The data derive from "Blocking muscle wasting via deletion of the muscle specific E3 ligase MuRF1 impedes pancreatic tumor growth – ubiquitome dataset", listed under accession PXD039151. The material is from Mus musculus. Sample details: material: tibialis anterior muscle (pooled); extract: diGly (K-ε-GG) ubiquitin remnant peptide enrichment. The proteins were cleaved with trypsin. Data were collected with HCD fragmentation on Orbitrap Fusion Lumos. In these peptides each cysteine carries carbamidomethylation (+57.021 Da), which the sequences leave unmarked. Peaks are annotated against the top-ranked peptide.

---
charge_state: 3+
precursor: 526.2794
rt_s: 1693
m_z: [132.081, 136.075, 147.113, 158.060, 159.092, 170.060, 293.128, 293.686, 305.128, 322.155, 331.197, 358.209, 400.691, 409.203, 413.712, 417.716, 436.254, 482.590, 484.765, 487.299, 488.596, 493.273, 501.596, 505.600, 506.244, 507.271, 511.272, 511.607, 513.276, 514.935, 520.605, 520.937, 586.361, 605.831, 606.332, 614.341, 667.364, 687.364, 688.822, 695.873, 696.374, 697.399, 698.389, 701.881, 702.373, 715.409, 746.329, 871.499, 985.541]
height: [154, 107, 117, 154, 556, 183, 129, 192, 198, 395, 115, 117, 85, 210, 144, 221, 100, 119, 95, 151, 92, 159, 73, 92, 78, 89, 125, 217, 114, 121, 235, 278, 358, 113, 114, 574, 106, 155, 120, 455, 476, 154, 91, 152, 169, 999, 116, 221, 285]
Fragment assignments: 147.113 = y1 +K | 331.197 = y3 +PS | 487.299 = y4 +R | 586.361 = y5 +V | 293.686 = y5²⁺ | 715.409 = y6 +E | 358.209 = y6²⁺ | 871.499 = y8 +GV | 436.254 = y8²⁺ | 985.541 = y9 +N | 493.273 = y9²⁺ | 614.341 = y10²⁺ +K(gg) | 695.873 = y11²⁺ +Y | 697.399 = y6-H2O | 698.389 = y6-NH3 | 484.765 = y9-NH3²⁺ | 605.831 = y10-NH3²⁺ | 687.364 = y11-NH3²⁺ | 746.329 = b5-NH3 | 322.155 = a2 | 520.605 = parent-NH3³⁺ | 513.276 = K(gg)NGV internal | 136.075 = imm. Y | 159.092 = imm. W | 520.937 = parent-NH3³⁺+i | 606.332 = y10-NH3²⁺+i | 696.374 = y11²⁺+i
First choice: WYK(gg)NGVEVRPSK, probability 0.99
Modified residues: a diglycine remnant of ubiquitin on K3
Chemical formula: C71H109N21O20
Theoretical neutral mass: 1575.8158 Da
Precursor error: +0.4 ppm
Explained intensity: 69%
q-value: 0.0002
Organism: Mus musculus
Measured neutral mass: 1575.816 Da
Residues whose order the peaks leave open: G5-V6, P10-S11